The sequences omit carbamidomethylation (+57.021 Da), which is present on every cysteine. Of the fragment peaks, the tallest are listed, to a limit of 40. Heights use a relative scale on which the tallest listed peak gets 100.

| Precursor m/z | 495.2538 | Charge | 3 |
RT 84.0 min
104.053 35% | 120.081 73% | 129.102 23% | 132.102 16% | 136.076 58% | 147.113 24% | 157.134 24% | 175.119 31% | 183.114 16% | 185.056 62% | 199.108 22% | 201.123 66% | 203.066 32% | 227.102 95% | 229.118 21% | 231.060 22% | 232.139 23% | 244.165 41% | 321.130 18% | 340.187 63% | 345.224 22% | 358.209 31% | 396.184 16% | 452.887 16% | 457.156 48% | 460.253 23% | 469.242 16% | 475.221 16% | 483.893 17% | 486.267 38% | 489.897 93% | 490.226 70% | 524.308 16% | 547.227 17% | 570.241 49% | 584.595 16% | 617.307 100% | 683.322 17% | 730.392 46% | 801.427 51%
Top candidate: DDPEIIALMQNPK
Chance of being right: 0.99
Mass error: +0.5 ppm; Share of listed intensity explained: 44%; Backbone bonds with an ion: 10 of 12; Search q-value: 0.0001; Source protein: Small glutamine-rich tetratricopeptide repeat-containing protein (GL50803_007287, A8BAM0); Residues: 217-229; Taxon: Giardia intestinalis; Neutral mass: 1482.740 Da
Marked peaks: 104.053 Imm-M | 129.102 y1-H2O | 147.113 y1 | 203.066 a2 | 231.060 b2 | 244.165 y2 | 340.187 internal PEI | 358.209 y3 | 457.156 b4 | 469.242 y4-NH3 | 486.267 y4 | 524.308 internal PEIIA | 570.241 b5 | 617.307 y5 | 683.322 b6 | 730.392 y6 | 801.427 y7

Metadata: Material from Giardia lamblia ATCC 50803 was analysed. The sample: material: trophozoite cells; medium: TYI-S-33; strain: WB-C6; genotype: parental, metronidazole sensitive. Digest: trypsin. For these measurements the instrument was Q Exactive Plus and fragmentation was done by HCD.